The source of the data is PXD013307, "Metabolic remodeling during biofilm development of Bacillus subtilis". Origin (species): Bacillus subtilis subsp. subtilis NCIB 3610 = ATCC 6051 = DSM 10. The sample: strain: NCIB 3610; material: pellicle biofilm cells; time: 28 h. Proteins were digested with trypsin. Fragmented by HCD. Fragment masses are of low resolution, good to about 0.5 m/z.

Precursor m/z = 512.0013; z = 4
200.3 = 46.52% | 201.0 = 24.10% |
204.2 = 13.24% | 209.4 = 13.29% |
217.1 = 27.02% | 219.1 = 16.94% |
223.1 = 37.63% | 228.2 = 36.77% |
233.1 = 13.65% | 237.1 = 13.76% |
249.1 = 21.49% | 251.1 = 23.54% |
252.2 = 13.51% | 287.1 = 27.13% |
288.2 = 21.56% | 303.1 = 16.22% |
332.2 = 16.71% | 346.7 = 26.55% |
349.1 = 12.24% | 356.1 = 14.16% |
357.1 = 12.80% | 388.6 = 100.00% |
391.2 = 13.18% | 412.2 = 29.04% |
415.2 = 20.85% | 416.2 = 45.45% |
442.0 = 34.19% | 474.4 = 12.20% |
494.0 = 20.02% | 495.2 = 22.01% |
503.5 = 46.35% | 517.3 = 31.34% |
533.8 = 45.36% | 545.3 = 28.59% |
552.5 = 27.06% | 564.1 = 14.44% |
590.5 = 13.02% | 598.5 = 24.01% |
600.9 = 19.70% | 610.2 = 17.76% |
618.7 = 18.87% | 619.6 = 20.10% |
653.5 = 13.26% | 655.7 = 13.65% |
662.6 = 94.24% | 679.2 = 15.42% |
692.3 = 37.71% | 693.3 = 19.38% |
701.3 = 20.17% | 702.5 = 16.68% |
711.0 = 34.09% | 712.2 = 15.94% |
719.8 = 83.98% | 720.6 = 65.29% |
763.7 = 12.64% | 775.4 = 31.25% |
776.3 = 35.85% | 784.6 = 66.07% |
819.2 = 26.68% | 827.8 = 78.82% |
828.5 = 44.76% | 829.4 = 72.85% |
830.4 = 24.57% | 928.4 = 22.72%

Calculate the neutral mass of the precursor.
Evaluating 4 × (m/z − 1.00728) gives 2043.976 Da.

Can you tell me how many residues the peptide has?
The peptide has 17 residues.

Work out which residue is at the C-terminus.
Lysine (K).

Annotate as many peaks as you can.
303.1 = y2 +RK, 416.2 = y3 +I, 545.3 = y4 +E, 692.3 = y5 +F, 346.7 = y5²⁺, 829.4 = y6 +H, 415.2 = y6²⁺, 928.4 = y7 +V, 533.8 = y8²⁺ +H, 590.5 = y9²⁺ +N, 618.7 = y10²⁺ +G, 662.6 = y11²⁺ +S, 442.0 = y11³⁺, 719.8 = y12²⁺ +D, 784.6 = y13²⁺ +E, 827.8 = y14²⁺ +S, 552.5 = y14³⁺, 228.2 = b2 +NL, 391.2 = b3 +Y, 693.3 = y5 13C, 830.4 = y6 13C

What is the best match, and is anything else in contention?
1. NLYSEDSGNHVHFEIRK, probability 0.99

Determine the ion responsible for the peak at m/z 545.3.
m/z 545.3 is y4: the last 4 residues (EIRK), charge 1+.

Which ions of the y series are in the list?
y2, y3, y4, y5, y6, y7, y8, y9, y10, y11, y12, y13 and y14.

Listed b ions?
b2 and b3.